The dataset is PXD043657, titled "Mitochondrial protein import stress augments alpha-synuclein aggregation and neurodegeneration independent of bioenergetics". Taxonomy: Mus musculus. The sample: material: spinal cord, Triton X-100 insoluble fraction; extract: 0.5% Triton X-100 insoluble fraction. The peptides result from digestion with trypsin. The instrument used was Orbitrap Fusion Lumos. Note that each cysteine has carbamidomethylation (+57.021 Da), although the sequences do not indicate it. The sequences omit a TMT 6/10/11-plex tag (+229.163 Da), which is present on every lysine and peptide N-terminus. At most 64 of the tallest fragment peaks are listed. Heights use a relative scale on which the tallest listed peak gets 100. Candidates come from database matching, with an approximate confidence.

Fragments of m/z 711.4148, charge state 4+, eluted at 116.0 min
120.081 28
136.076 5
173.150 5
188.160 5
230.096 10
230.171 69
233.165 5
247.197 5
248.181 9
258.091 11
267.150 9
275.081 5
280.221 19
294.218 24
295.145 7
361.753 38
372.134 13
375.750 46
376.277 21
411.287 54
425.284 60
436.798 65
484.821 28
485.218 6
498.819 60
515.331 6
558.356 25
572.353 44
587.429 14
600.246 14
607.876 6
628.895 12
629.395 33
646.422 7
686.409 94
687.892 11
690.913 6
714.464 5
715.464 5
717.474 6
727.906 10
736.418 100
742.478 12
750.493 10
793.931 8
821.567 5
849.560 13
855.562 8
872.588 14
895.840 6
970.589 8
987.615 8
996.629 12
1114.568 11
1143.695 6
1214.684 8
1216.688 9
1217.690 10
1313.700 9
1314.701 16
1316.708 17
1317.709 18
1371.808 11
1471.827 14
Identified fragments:
* 376.277 = y1+
* 646.422 = y3+
* 872.588 = y5+
* 436.798 = y5++
* 987.615 = y6+
* 607.876 = y8++
* 687.892 = y9++
* 1471.827 = y10+
* 736.418 = y10++
* 793.931 = y11++
* 587.429 = b1+
* 294.218 = b1++
* 750.493 = b2+
* 375.750 = b2++
* 849.560 = b3+
* 425.284 = b3++
* 996.629 = b4+
* 498.819 = b4++
* 1143.695 = b5+
* 572.353 = b5++
* 628.895 = b6++
* 1371.808 = b7+
* 686.409 = b7++
* 629.395 = y3-NH3+
* 742.478 = y4-NH3+
* 855.562 = y5-NH3+
* 970.589 = y6-NH3+
* 727.906 = y10-NH3++
* 821.567 = a3+
* 230.096 = PC-CO internal
* 258.091 = PC internal
* 267.150 = FF-CO internal
* 275.081 = CN internal
* 295.145 = FF internal
* 372.134 = PCN internal
* 485.218 = PCNL internal
* 600.246 = PCNLD internal
* 120.081 = Imm-F
* 136.076 = Imm-Y
* 230.171 = whole tag
Top candidate: KYVFFLDPCNLDLINRK - 0.99
Formula: C124[13C]12H215N28[15N]3O32S
Theoretical neutral mass: 2841.6184 Da
Backbone bonds with an ion: 13 of 16
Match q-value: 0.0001
Source protein: Choline transporter-like protein 1 (Slc44a1, Q6X893)
Residues: 89-105
Taxon: Mus musculus
Order taken from the database: N10-L11, N15-R16